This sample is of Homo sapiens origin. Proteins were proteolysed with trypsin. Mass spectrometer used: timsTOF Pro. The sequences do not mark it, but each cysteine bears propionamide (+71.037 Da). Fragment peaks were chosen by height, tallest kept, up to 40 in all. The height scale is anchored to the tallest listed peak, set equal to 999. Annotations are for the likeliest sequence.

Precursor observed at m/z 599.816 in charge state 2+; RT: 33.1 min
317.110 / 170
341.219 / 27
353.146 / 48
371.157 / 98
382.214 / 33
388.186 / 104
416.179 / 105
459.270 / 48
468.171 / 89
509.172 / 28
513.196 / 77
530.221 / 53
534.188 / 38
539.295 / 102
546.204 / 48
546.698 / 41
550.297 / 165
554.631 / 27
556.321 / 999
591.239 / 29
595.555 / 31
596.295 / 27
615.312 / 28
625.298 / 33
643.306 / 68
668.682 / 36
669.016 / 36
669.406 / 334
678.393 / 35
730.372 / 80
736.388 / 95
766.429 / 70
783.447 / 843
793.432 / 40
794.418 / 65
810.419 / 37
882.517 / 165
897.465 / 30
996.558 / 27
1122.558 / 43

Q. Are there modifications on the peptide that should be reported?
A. No, nothing to report.

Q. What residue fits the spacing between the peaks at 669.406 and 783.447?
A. The gap equals 114.041 and corresponds to asparagine (N), which has a residue mass of 114.043.

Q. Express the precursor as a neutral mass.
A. In daltons, 1197.617, from (m/z − 1.00728) × 2.

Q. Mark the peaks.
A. 556.321 [y5]; 783.447 [y7]; 669.406 [y6]; 317.110 [b3]; 882.517 [y8]; 416.179 [b4]; 388.186 [a4]; 539.295 [y5-NH3]; 513.196 [b5-NH3]; 766.429 [y7-NH3]; 643.306 [b6]; 530.221 [b5]; 459.270 [y4]; 625.298 [b6-H2O]; 615.312 [a6]; 996.558 [y9]

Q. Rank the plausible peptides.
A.
1) SDNVNLPQGVR, 0.99